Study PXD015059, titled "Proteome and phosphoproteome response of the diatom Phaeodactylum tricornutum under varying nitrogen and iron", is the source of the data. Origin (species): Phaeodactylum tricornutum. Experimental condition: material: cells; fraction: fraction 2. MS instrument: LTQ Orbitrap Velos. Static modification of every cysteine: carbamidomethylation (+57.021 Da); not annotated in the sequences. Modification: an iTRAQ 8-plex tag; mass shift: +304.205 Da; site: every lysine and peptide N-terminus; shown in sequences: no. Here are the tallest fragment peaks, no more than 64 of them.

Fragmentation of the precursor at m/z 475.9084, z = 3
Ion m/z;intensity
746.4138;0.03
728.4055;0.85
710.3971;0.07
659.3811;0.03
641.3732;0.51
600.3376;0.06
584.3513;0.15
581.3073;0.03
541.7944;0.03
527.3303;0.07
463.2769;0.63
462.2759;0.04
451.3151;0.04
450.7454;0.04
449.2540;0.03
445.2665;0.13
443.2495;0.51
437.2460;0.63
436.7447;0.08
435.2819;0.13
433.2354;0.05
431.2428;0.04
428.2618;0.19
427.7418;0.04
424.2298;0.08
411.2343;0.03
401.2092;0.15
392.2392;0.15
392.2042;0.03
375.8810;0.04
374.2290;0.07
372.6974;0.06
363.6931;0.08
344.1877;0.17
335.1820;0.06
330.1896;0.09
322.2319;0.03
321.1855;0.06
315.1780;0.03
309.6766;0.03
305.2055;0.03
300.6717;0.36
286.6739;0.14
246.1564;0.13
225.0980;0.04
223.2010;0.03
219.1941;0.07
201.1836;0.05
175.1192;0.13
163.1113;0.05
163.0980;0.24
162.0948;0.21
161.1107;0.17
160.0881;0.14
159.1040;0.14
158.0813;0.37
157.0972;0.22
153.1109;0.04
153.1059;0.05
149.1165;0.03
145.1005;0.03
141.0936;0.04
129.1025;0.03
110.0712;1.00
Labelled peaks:
175.12  y1
246.16  y2
392.24  b1
463.28  b2
600.34  b3
300.67  b3^2+
344.19  b4^2+
372.70  b5^2+
401.21  b6^2+
450.75  b7^2+
315.18  y3-H3PO4
428.26  y4-H3PO4
527.33  y5-H3PO4
584.35  y6-H3PO4
641.37  y7-H3PO4
321.19  y7-H3PO4^2+
728.41  y8-H3PO4
433.24  y9-H3PO4^2+
445.27  b2-H2O
335.18  b4-H2O^2+
363.69  b5-H2O^2+
392.20  b6-H2O^2+
541.79  b9-H3PO4^2+
435.28  a2
443.25  parent-H3PO4^3+
129.10  int GV-CO
157.10  int GV
225.10  int HS
110.07  imm(H)
305.21  tag ion
Hits:
#1 SAHSGGVLS(+79.97)AR	very high
Modified residues: phosphorylation on S9 | Calculated monoisotopic mass: 1424.7080 Da | Mass error: -3.2 ppm | Bonds covered: 9 of 10 | Order not fixed by the main ion series: L8-S9